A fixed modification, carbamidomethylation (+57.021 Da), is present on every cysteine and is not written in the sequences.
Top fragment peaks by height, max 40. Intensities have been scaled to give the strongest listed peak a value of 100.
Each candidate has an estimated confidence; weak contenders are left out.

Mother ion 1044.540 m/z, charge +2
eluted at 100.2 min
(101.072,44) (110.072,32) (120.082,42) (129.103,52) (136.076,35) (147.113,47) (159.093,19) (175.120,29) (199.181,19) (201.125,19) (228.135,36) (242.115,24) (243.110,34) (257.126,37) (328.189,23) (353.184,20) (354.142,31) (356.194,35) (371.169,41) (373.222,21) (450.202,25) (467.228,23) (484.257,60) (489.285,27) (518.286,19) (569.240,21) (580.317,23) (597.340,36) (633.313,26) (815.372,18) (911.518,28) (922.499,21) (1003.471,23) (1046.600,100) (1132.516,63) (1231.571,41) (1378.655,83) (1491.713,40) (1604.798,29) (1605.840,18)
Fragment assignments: 147.113 -> y1 | 518.286 -> y4 | 633.313 -> y5 | 1003.471 -> y8 | 1132.516 -> y9 | 1231.571 -> y10 | 1378.655 -> y11 | 1604.798 -> y13 | 228.135 -> b2 | 356.194 -> b3 | 484.257 -> b4 | 597.340 -> b5 | 129.103 -> y1-H2O | 467.228 -> b4-NH3 | 580.317 -> b5-NH3 | 243.110 -> int. NQ | 257.126 -> int. QQ | 371.169 -> int. NQQ | 101.072 -> Imm-Q | 120.082 -> Imm-F
Proposed peptide: INQQLLFVENQQDELEK
Posterior probability: 99%
Share of listed intensity explained: 58%
Bonds covered: 11 of 16
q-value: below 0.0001
From protein: Nucleoporin NSP1 (NSP1, A0A1D8PGV7)
Protein positions: 524-540
Observed mass: 2087.065 Da
Order taken from the database: I1-N2, N10-Q12, E14-E16

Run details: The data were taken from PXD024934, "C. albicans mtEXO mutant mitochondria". Species of origin: Candida albicans. Conditions of this sample: material: isolated mitochondria; extract: FASP trypsin digest. Digestion of the proteins employed trypsin. Which instrument and fragmentation? LTQ Orbitrap Elite and HCD.